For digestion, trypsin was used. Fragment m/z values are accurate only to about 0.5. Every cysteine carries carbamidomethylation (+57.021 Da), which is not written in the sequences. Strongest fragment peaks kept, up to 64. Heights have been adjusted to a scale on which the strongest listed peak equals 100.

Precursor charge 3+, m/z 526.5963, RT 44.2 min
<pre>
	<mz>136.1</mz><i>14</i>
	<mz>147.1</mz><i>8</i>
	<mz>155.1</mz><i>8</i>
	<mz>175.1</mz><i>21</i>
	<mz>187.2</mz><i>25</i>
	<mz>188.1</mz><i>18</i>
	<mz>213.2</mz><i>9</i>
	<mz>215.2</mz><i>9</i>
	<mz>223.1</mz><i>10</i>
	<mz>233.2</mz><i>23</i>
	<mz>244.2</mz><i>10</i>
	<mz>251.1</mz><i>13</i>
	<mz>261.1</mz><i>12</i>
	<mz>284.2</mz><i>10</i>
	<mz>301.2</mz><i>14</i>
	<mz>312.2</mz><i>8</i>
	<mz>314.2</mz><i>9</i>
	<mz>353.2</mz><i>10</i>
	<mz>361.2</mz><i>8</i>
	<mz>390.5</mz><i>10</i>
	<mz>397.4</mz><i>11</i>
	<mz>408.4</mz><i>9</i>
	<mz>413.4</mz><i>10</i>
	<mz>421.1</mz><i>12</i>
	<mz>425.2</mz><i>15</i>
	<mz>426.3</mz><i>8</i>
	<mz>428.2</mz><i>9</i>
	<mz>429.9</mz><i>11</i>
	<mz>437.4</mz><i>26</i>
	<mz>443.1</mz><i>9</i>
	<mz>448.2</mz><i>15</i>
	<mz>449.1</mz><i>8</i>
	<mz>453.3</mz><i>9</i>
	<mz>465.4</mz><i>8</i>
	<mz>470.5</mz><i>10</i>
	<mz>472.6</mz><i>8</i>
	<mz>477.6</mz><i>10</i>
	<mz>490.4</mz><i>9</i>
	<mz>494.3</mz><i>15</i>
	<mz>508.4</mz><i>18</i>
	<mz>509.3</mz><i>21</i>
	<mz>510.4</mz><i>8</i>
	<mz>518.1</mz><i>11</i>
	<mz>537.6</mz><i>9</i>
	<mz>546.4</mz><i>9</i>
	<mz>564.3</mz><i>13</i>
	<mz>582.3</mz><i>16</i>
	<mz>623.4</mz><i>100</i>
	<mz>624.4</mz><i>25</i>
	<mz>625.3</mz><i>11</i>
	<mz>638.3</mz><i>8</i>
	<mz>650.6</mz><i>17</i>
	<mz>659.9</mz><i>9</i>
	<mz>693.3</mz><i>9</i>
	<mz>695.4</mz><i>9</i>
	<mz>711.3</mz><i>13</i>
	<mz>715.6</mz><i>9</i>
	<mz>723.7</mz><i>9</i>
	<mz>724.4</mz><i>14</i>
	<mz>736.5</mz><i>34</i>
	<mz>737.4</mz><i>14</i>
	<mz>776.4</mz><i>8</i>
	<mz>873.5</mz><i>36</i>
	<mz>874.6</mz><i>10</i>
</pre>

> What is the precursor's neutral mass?
The neutral mass is 1576.767 Da, from (m/z − 1.00728) × 3.

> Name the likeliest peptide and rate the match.
MEEDSIHLPTHLR
Probability: 0.99

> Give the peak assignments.
y1 (175.1), y3 (425.2), y5 (623.4), y6 (736.5), y7 (873.5), y7²⁺ (437.4), y9²⁺ (537.6), b2 (261.1), b6²⁺ (353.2), y5 iso1 (624.4), y6 iso1 (737.4), y7 iso1 (874.6)